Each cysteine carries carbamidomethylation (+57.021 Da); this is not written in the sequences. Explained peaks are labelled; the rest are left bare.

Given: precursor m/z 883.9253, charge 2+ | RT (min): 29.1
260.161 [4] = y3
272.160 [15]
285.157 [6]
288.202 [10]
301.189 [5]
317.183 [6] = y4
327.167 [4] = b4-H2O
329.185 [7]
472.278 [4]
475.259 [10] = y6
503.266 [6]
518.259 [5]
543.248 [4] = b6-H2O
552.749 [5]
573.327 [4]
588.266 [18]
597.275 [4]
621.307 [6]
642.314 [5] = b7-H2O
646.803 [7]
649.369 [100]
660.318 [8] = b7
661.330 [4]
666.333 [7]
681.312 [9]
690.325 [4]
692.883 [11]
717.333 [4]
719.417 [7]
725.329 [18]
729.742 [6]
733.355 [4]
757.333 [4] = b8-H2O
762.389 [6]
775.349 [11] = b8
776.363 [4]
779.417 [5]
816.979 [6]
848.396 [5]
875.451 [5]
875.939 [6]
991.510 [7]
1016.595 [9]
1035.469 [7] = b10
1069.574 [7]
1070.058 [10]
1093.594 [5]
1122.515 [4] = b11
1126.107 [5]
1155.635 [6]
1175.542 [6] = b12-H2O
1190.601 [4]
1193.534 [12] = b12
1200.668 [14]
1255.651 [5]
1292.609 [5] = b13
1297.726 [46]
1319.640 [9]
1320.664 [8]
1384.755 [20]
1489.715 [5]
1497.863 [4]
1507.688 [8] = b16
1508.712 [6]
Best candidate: TVGSSEVDPYSAVSAGIGA
Confidence: 90%
Modified residues: none | Elemental formula: C75H119N19O30 | Calculated monoisotopic mass: 1765.8370 Da | Precursor error: -0.6 ppm | Explained intensity: 17% | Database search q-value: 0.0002 | Organism: Myxococcus xanthus | Measured neutral mass: 1765.836 Da | Cleavage: one end was not made by the enzyme | Stretches of unproven order: T1-V7, P9-Y10, S14-A15, I17-A19

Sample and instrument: Taxon: Myxococcus xanthus DK 1622. The sample: strain: DK1622 background; material: cells. The protease used was trypsin. How were the spectra acquired? On Orbitrap Exploris 480, using HCD.